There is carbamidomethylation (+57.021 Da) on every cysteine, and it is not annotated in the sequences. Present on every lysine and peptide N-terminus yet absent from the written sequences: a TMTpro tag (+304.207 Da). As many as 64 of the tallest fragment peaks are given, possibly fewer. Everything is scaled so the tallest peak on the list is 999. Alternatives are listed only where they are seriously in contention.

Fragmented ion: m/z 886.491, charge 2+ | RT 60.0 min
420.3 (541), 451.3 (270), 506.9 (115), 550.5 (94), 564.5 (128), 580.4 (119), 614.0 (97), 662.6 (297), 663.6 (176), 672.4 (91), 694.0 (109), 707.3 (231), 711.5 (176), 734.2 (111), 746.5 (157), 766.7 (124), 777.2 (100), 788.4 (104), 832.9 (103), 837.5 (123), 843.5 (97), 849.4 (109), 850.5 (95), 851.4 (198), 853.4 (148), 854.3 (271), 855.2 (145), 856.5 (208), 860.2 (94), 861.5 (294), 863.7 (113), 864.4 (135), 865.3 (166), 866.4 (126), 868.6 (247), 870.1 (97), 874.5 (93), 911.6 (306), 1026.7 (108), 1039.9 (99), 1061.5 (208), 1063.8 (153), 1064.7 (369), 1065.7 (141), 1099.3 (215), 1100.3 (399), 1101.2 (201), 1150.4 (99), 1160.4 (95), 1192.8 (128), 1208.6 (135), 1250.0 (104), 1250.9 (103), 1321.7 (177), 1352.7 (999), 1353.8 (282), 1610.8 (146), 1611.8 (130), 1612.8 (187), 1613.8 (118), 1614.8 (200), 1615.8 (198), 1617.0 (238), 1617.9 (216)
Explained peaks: b1 420.3; y1 451.3; y2 564.5; y3 711.5; b4 746.5; b5-18 843.5; b5 861.5; y5 911.6; y6 1026.7; b7 1061.5; b8 1208.6; b9 1321.7; y9 1352.7; y9+i 1353.8
Suggested sequence: DPTQDAEFLK
P(correct): 0.99
PTMs: only the fixed ones; Chemical formula: C67[13C]14H128N14[15N]4O25; Calculated monoisotopic mass: 1770.9649 Da; Backbone bonds with an ion: 6 of 9; Stretches of unproven order: P2-Q4, A6-E7

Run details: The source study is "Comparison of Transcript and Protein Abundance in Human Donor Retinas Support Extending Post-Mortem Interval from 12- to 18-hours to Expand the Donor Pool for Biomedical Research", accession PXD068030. The sample analysed here came from Homo sapiens. The sample: material: retina (macular punch inferior to fovea); mixed in multiplex: post-mortem interval 12 h and 18 h, 7 donors; fraction: high pH fraction 21% acetonitrile. Proteolysis: trypsin. Peptides were fragmented with CID and the spectra were recorded on Orbitrap Eclipse. Expect fragment mass errors of up to 0.5 m/z.